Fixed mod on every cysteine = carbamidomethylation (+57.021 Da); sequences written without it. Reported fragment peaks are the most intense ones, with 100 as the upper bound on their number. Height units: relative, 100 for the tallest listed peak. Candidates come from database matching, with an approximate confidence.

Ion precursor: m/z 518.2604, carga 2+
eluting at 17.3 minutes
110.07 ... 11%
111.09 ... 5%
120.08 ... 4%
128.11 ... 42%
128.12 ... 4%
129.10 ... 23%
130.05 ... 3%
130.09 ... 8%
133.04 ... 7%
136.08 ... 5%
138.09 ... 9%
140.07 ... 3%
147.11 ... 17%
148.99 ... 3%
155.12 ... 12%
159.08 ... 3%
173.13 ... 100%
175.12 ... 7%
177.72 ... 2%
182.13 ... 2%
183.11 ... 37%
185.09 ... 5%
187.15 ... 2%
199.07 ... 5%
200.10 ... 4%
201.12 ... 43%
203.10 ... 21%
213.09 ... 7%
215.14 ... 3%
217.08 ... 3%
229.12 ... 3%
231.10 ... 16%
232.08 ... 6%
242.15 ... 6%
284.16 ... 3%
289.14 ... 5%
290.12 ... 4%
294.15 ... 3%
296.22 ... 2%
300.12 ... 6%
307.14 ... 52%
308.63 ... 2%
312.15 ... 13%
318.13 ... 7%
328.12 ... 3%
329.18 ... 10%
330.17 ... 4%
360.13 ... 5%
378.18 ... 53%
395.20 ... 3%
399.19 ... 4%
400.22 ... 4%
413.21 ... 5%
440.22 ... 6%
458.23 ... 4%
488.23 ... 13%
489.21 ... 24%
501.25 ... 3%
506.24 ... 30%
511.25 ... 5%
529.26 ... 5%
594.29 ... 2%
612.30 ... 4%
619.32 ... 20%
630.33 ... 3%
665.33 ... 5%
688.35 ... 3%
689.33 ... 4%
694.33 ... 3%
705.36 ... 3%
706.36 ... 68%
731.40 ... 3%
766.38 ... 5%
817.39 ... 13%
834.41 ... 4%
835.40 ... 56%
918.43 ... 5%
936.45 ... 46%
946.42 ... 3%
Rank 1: VTESIQACK
Match confidence: 0.50
Lower-ranked matches: VTESLQACK - 0.50
Assignments (first sequence): 129.10 [y1-H2O], 130.09 [y1-NH3], 133.04 [imm C(cam)], 147.11 [y1], 173.13 [a2], 183.11 [b2-H2O], 199.07 [int ES-H2O], 200.10 [int QA], 201.12 [b2], 203.10 [int TE-CO], 213.09 [int TE-H2O], 217.08 [int ES], 231.10 [int TE], 232.08 [int AC], 242.15 [int IQ], 289.14 [y2-H2O], 290.12 [y2-NH3], 300.12 [int TES-H2O], 307.14 [y2], 312.15 [b3-H2O], 318.13 [int TES], 329.18 [int SIQ], 330.17 [b3], 360.13 [int QAC], 378.18 [y3], 399.19 [b4-H2O], 400.22 [int SIQA], 458.23 [int ESIQ], 488.23 [y4-H2O], 489.21 [y4-NH3], 506.24 [y4], 619.32 [y5], 689.33 [y6-NH3], 706.36 [y6], 817.39 [y7-H2O], 835.40 [y7], 936.45 [y8]

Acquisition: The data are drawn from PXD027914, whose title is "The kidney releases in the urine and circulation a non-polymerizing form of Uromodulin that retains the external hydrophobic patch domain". Organism: Homo sapiens. Protease used: trypsin. Acquired with HCD fragmentation.